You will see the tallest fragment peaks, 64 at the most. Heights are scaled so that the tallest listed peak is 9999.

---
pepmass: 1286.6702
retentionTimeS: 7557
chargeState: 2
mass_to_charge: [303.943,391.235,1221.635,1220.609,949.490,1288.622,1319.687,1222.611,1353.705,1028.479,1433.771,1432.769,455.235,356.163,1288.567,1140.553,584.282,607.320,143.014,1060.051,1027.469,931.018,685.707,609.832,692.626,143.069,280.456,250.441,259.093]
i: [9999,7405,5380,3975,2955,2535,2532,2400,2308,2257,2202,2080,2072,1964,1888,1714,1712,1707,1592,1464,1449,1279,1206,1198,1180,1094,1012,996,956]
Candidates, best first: {"C[+39.9949]IVVEEGKEILVGDVGATITDPFK": "40%"}
Neutral mass: 2571.326 Da
Peak identities: 391.235 [y3+], 607.320 [y5+], 949.490 [y9+], 1220.609 [y12+], 1319.687 [y13+], 1432.769 [y14+], 356.163 [b3+], 455.235 [b4+], 584.282 [b5+], 1027.469 [b9+], 1140.553 [b10+], 259.093 [internal EE], 1433.771 [y14+ iso1]

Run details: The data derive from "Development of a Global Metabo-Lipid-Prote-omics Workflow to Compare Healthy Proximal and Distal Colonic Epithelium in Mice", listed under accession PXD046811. Taxonomy: Mus musculus. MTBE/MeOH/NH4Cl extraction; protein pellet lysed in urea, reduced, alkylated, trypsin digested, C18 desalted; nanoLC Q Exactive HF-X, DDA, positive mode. Proteins were digested with trypsin. Spectra were acquired by HCD fragmentation; the instrument was Q Exactive HF-X.